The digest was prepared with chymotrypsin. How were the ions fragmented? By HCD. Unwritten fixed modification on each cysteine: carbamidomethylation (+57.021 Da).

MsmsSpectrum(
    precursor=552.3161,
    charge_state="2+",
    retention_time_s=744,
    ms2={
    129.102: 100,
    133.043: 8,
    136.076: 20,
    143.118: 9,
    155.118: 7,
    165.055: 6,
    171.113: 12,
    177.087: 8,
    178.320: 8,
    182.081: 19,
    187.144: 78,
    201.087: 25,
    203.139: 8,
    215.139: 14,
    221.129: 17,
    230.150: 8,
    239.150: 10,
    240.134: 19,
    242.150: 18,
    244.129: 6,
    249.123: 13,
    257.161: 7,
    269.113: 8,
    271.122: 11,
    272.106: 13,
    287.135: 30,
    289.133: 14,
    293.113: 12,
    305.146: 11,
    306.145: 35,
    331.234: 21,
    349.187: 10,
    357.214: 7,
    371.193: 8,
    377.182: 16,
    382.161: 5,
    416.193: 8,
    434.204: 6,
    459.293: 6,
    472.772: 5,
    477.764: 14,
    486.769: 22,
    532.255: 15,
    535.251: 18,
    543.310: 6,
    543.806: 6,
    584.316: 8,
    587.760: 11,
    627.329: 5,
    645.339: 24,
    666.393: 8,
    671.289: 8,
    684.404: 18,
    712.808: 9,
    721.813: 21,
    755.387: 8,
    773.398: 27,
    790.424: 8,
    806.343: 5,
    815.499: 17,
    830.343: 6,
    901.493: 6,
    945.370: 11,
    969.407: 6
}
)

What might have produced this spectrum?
{"CKGSVIQKAL": "95%"}

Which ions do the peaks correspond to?
a1 at 133.043, y2 at 203.139, internal-GSV at 244.129, b2-H2O at 271.122, b2-NH3 at 272.106, b2 at 289.133, y3 at 331.234, internal-GSVI at 357.214, y4 at 459.293, b9-H2O^2 at 477.764, b9^2 at 486.769, b5 at 532.255, parent-H2O^2 at 543.310, parent-NH3^2 at 543.806, b6-H2O at 627.329, b6 at 645.339, b7-H2O at 755.387, b7 at 773.398, y8 at 815.499, b8 at 901.493

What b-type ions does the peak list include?
b2, b5, b6, b7, b8 and b9.